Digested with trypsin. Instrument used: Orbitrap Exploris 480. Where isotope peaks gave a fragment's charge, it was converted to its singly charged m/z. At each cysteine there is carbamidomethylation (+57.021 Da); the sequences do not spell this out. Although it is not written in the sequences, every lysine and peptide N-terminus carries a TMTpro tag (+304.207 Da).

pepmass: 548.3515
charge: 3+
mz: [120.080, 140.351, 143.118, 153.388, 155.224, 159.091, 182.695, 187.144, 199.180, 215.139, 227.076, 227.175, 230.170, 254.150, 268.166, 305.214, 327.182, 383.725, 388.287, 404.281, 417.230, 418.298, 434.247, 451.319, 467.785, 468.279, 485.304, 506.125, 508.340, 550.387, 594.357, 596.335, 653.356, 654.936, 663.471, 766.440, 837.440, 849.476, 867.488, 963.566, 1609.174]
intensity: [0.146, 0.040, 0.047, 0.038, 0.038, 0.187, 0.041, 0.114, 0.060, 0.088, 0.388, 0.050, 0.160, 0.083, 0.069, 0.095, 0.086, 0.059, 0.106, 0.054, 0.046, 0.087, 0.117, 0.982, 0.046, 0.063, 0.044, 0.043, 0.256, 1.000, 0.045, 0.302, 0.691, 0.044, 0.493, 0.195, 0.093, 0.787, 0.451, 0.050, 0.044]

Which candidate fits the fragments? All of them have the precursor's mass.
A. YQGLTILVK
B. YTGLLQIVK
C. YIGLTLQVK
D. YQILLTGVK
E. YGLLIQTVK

The answer is A, YQGLTILVK. Ion matches (b and y): 8 for A, 4 for B, 3 for C, 4 for D and 3 for E.

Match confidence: confident
Identified fragments:
mz,ion
187.14,internal LT-CO
199.18,internal IL-CO
215.14,internal LT
227.18,internal IL
305.21,cleaved tag
451.32,y1+
468.28,b1+
550.39,y2+
596.34,b2+
653.36,b3+
663.47,y3+
766.44,b4+
849.48,b5-H2O+
867.49,b5+